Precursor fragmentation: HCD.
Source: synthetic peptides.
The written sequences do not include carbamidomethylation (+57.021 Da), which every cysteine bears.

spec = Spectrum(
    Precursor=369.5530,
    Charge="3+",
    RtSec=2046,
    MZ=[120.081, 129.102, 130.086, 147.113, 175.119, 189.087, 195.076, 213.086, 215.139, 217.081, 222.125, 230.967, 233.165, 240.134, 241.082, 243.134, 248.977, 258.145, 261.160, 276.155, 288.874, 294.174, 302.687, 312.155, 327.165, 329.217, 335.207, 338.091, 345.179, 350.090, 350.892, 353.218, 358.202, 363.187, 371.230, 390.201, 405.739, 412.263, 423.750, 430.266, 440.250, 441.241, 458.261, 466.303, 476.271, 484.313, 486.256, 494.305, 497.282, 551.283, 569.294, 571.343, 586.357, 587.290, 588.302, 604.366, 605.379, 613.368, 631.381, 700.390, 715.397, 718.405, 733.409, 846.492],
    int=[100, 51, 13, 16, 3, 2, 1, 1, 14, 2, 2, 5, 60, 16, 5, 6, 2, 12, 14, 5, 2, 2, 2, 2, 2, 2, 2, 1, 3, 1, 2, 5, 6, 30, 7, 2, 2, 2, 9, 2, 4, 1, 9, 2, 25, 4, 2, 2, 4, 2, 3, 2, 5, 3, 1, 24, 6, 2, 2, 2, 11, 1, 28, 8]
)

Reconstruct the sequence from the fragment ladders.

A neutral mass of 1105.637 Da follows from the precursor at m/z 369.5530 with charge 3+.

y series (read from the C-terminus; start 19.018, water plus a proton):
y1 147.113: +128.095 = K
y2 276.155: +129.042 = E
y3 363.187: +87.032 = S
y4 476.271: +113.084 = L/I
y5 604.366: +128.095 = K
y6 733.409: +129.043 = E
y7 846.492: +113.083 = L/I
Last y -> MH+ (whole peptide): 260.15 = possibly F + L/I (order not shown)

b ladder as read from the N-terminus, with a proton (1.007) as the base:
b2 261.160: +260.153 = possibly F + L/I (order not shown)
b(n) 631.381: +370.221 = a gap, left open

Partial sequence: [260.153 Da]LEKLSEK. Leu and Ile weigh the same, so both are written L.

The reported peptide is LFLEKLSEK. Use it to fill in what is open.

Gap 260.153 -> LF (260.152)
Calculated mass 1105.638 Da; observed 1105.637 Da.

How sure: 99%
Identified fragments: 120.08 = imm. F; 129.10 = y1-H2O; 130.09 = y1-NH3; 147.11 = y1; 189.09 = int(SE-CO); 215.14 = int(LE-CO); 217.08 = int(SE); 233.17 = a2; 243.13 = int(LE); 258.15 = y2-H2O; 261.16 = b2; 276.16 = y2; 294.17 = y5-NH3^2+; 302.69 = y5^2+; 329.22 = int(KLS); 345.18 = y3-H2O; 353.22 = int(LEK-H2O); 358.20 = y6-H2O^2+; 363.19 = y3; 371.23 = int(LEK); 390.20 = int(FLE); 423.75 = y7^2+; 458.26 = y4-H2O; 476.27 = y4; 484.31 = int(LEKL); 497.28 = y8^2+; 586.36 = y5-H2O; 604.37 = y5; 613.37 = b5-H2O; 631.38 = b5; 715.40 = y6-H2O; 733.41 = y6; 846.49 = y7